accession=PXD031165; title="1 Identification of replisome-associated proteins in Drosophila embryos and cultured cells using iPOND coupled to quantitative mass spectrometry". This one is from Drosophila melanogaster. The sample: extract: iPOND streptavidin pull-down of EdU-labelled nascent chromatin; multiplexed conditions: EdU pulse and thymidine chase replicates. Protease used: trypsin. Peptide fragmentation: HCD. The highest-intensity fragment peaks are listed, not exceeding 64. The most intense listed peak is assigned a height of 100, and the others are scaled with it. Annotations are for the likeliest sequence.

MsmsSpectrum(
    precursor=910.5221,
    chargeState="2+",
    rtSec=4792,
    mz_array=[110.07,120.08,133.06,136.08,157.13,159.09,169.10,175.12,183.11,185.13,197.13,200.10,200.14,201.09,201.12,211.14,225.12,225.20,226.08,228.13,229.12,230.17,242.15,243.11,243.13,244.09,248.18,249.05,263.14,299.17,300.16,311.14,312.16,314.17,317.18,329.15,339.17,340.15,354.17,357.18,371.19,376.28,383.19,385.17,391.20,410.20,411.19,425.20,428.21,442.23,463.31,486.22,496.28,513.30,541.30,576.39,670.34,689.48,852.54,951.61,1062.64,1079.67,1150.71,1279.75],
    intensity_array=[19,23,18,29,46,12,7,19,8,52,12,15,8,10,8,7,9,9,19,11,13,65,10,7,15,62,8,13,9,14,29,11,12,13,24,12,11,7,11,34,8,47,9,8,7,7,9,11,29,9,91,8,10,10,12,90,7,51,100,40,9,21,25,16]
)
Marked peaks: 136.08 is immonium Y; 157.13 is a2; 183.11 is int LS-H2O; 185.13 is b2; 200.10 is int AQ; 200.14 is int QV-CO; 201.09 is int EA; 201.12 is int LS; 225.12 is int LE-H2O; 228.13 is int QV; 229.12 is int LD; 230.17 is whole tag; 242.15 is int QL; 243.13 is int LE; 244.09 is int DQ; 263.14 is int VY; 299.17 is int AQV; 300.16 is b3; 311.14 is int EAQ-H2O; 314.17 is int LEA; 329.15 is int EAQ; 357.18 is int LDQ; 371.19 is int QLE; 376.28 is y1; 391.20 is int QVY; 410.20 is b4-H2O; 411.19 is b4-NH3; 428.21 is b4; 442.23 is int QLEA; 463.31 is y2; 486.22 is int DQLE; 513.30 is a5; 541.30 is b5; 576.39 is y3; 670.34 is b6; 689.48 is y4; 852.54 is y5; 951.61 is y6; 1062.64 is y7-NH3; 1079.67 is y7; 1150.71 is y8; 1279.75 is y9
Putative peptide: ALDQLEAQVYILSK[TMT6plex], high, 99%
PTMs: a TMT 6/10/11-plex tag on K14 | Intensity explained: 80% | Backbone bonds with an ion: 12 of 13 | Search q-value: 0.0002